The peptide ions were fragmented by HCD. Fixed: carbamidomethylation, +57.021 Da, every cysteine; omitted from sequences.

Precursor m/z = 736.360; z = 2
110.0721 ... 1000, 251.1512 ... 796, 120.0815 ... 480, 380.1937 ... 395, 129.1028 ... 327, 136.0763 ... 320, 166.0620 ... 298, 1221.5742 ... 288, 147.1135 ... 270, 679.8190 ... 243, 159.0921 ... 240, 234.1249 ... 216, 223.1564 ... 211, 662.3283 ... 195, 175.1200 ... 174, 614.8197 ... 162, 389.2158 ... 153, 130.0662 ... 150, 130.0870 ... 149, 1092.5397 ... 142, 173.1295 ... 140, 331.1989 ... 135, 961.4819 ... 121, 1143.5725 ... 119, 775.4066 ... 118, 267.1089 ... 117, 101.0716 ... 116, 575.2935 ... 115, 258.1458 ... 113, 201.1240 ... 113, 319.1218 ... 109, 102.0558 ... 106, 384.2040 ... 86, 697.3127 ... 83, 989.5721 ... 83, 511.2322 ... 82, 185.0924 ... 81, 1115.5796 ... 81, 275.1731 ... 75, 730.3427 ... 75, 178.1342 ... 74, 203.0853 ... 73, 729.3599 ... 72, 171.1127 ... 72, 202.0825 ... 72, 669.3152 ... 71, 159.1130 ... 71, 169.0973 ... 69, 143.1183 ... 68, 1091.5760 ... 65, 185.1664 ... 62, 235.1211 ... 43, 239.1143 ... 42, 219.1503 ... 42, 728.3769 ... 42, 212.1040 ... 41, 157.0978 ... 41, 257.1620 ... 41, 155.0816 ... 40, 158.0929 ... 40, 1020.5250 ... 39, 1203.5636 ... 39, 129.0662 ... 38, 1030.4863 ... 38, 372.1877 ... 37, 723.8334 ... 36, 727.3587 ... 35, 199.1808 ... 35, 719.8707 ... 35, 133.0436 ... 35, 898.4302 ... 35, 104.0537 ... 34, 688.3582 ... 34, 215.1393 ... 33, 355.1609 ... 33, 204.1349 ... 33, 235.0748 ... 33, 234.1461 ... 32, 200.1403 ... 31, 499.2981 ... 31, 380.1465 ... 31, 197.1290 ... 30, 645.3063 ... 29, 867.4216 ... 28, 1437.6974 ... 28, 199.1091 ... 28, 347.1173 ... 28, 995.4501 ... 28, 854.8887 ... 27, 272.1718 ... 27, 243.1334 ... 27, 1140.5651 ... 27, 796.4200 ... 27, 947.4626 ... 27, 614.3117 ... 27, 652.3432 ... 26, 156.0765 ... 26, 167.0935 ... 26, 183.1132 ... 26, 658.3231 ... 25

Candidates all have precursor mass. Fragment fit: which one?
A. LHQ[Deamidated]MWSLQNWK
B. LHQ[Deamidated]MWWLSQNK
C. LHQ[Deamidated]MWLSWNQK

C
A count of matched b and y ions gives 11 for A, 11 for B and 14 for C.

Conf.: 99%
Fragment annotation: {"imm Q": 101.0716, "imm M": 104.0537, "imm H": 110.0721, "y1-H2O": 129.1028, "y1-NH3": 130.0870, "y1": 147.1135, "imm W": 159.0921, "internal LS-CO": 173.1295, "internal LS-H2O": 183.1132, "internal LS": 201.1240, "a2": 223.1564, "internal HQ[Deamidated]-CO": 239.1143, "b2": 251.1512, "y2-H2O": 257.1620, "y2-NH3": 258.1458, "internal HQ[Deamidated]": 267.1089, "y2": 275.1731, "y3-NH3": 372.1877, "b3": 380.1937, "y3": 389.2158, "b4": 511.2322, "y4": 575.2935, "y5-NH3": 645.3063, "y5": 662.3283, "a5": 669.3152, "y10 2+": 679.8190, "b5": 697.3127, "precursor-H2O 2+": 727.3587, "y6": 775.4066, "y7": 961.4819, "y8": 1092.5397, "y9-H2O": 1203.5636, "y9": 1221.5742}